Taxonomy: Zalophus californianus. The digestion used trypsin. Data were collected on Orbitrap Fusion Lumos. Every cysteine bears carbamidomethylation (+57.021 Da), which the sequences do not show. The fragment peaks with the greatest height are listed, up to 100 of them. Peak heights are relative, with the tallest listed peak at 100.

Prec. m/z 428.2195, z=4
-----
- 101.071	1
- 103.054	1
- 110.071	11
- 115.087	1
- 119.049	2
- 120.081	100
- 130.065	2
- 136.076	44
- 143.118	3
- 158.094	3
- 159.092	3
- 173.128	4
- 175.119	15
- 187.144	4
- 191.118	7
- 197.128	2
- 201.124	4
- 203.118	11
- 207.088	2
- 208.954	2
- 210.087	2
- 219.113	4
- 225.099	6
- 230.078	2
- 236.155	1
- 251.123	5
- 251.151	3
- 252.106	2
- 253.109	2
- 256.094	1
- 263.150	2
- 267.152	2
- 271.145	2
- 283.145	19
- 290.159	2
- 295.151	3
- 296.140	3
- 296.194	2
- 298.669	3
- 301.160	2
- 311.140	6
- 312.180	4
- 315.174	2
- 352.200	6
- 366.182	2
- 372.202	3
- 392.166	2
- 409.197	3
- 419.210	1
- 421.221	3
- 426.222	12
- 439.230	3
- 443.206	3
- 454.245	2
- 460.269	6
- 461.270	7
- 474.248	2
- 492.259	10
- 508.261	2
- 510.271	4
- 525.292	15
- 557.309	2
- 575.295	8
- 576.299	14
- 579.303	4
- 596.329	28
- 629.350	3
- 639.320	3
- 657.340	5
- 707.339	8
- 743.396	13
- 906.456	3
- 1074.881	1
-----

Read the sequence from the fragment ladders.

The neutral mass is 1708.849 Da for the 4+ precursor at m/z 428.2195.

The y series is read from the C-terminus and starts from water plus a proton (19.018):
y1 175.119: +156.101 = R
y2 312.180: +137.061 = H
y3 426.222: +114.042 = N
y4 525.292: +99.070 = V
y5 596.329: +71.037 = A
y6 743.396: +147.067 = F
y7 906.456: +163.060 = Y
Last y ion to whole peptide (MH+): 803.40 = a gap of unknown composition

Starting from a proton (1.007), the b series reads from the N-terminus:
b? 352.200: +351.193 = a gap of unknown composition
b? 439.230: +87.030 = S
b? 510.271: +71.041 = A
b? 657.340: +147.069 = F

Between the cleavages of b 657.340 and y 906.456, by the precursor mass: 147.07 = F

Sequence with mass gaps: [351.193 Da]SAFFYFAVNHR.

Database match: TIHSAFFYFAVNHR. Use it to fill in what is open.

351.193: TIH, 351.191 by calculation
Its calculated mass is 1708.847 Da, and the precursor gives 1708.849.

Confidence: 0.99
Identified fragments: imm. H = 110.071; imm. F = 120.081; imm. Y = 136.076; y1-NH3 = 158.094; y1 = 175.119; a2 = 187.144; int(AF-CO) = 191.118; b2-H2O = 197.128; int(HS-H2O) = 207.088; int(AF) = 219.113; int(HS) = 225.099; int(IH) = 251.151; y4++ = 263.150; int(FY-CO) = 283.145; y5-NH3++ = 290.159; y2-NH3 = 295.151; y5++ = 298.669; int(FY) = 311.140; y2 = 312.180; b3 = 352.200; int(AFF) = 366.182; y6++ = 372.202; y3-NH3 = 409.197; b4-H2O = 421.221; y3 = 426.222; b4 = 439.230; int(HSAF) = 443.206; b5-H2O = 492.259; y4-NH3 = 508.261; b5 = 510.271; y4 = 525.292; y5-NH3 = 579.303; y5 = 596.329; b6-H2O = 639.320; b6 = 657.340; y6 = 743.396; y7 = 906.456